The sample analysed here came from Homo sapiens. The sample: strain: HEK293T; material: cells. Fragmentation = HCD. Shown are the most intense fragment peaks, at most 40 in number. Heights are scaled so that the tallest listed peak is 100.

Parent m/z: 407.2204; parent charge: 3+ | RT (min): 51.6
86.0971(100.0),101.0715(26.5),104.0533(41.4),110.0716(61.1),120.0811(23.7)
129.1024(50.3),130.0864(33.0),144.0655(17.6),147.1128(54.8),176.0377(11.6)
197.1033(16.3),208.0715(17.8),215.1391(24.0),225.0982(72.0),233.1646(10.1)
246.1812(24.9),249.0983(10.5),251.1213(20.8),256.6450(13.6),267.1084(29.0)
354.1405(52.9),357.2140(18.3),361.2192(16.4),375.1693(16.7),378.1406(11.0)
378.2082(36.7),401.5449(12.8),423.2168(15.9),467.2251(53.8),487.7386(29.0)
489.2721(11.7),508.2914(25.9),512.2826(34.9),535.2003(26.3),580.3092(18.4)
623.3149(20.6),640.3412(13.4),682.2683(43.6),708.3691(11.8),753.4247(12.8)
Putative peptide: SHEIIQHEVK
Match probability: 0.99
Modifications: none; Formula: C53H86N16O17; Explained intensity: 73%; Backbone bonds with an ion: 9 of 9; Organism: Homo sapiens; Order not shown by the fragments: none
Matched peaks: 86.0971 imm(L/I), 101.0715 imm(Q), 110.0716 imm(H), 129.1024 y1-H2O+, 130.0864 y1-NH3+, 147.1128 y1+, 197.1033 a2+, 225.0982 b2+, 246.1812 y2+, 249.0983 int(HE-H2O), 256.6450 y4++, 267.1084 int(HE), 354.1405 b3+, 357.2140 y3-H2O+, 378.2082 y9+++, 401.5449 precursor-NH3+++, 423.2168 b7++, 467.2251 b4+, 487.7386 b8++, 489.2721 y8-H2O++, 512.2826 y4+, 580.3092 b5+, 623.3149 y5-NH3+, 640.3412 y5+, 708.3691 b6+, 753.4247 y6+